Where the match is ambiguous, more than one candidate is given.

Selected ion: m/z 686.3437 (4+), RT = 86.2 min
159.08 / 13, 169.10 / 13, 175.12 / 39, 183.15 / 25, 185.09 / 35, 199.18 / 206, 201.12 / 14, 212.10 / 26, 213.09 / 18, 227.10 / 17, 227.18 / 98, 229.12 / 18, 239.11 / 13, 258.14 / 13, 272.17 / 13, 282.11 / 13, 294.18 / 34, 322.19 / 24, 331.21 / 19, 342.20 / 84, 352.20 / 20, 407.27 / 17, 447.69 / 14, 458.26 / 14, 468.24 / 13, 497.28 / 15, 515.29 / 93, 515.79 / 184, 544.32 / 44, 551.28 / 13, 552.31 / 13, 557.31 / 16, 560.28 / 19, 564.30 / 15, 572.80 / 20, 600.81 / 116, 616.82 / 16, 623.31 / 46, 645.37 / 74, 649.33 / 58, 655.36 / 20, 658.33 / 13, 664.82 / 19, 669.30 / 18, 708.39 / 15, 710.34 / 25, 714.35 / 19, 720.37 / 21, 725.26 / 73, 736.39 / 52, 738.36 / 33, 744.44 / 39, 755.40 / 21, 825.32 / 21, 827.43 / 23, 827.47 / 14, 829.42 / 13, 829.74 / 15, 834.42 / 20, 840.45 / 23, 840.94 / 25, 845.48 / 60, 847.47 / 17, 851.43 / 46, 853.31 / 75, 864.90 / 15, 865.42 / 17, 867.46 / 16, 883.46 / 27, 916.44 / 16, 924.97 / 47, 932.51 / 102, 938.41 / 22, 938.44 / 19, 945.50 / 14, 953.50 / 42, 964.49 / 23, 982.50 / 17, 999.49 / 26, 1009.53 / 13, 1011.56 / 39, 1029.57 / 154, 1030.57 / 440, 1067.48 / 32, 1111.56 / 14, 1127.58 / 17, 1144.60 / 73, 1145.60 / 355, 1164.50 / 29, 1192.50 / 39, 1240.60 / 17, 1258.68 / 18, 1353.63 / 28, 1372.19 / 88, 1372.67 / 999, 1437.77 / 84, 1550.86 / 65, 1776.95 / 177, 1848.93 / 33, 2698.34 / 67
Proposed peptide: TGVGWADQLPEIQVTRPTPTPEGVR + a calcium ion in place of two protons (+37.947 Da) (site open)
How sure: low, 40%
Explained peaks:
mz,ion
1776.95,y16
1437.77,y13
853.31,b8
725.26,b7
1550.86,y14
953.50,y9
1192.50,b11
175.12,y1
1164.50,a11
840.45,y15²⁺
755.40,y7
825.32,a8
655.36,y12²⁺
331.21,y3
557.31,y5
468.24,y9-H2O²⁺
258.14,b3
159.08,b2

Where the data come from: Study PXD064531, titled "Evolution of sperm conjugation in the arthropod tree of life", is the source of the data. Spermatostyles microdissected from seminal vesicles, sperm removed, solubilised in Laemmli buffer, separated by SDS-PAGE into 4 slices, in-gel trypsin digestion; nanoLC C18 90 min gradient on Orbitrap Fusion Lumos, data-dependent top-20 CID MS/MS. The sample: organism: Cuerna striata; material: spermatostyles (pooled from several males); extract: SDS-PAGE gel slice, in-gel tryptic digest; fraction: gel slice 3. Proteins were digested with trypsin. MS instrument: Orbitrap Fusion Lumos.